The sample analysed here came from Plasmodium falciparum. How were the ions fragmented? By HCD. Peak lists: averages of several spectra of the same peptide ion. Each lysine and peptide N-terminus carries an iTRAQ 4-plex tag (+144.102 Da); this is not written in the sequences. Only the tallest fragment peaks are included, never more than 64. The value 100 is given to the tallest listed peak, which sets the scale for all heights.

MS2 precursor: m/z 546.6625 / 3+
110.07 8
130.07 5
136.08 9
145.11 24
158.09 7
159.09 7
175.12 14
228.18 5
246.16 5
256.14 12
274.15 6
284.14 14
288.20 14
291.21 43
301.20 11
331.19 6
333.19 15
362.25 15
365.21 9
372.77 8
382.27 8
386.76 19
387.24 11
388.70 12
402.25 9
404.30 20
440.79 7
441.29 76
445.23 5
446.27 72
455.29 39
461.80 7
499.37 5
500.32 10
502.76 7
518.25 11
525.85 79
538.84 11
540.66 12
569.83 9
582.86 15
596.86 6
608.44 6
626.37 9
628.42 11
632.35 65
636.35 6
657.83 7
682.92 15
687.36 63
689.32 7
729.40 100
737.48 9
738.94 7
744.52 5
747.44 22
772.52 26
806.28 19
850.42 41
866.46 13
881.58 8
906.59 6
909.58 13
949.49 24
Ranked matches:
* ELLKHPWITGR	0.99
Molecular formula: C71[13C]6H124N20[15N]2O17
Matched intensity: 48%
Matched peaks: Imm-H (110.07), tag ion (145.11), y1-NH3 (158.09), Imm-W (159.09), y1 (175.12), a1 (246.16), int(PW-CO) (256.14), b1 (274.15), int(PW) (284.14), y3 (333.19), y6^2 (365.21), b4^2 (386.76), b2 (387.24), y4 (446.27), b5^2 (455.29), int(LLK) (499.37), b3 (500.32), precursor-H2O^3 (540.66), y8^2 (569.83), b7^2 (596.86), y9^2 (626.37), y5 (632.35), y10^2 (682.92), y6 (729.40), a4 (744.52), b4 (772.52), y7 (866.46), a5 (881.58), b5 (909.58)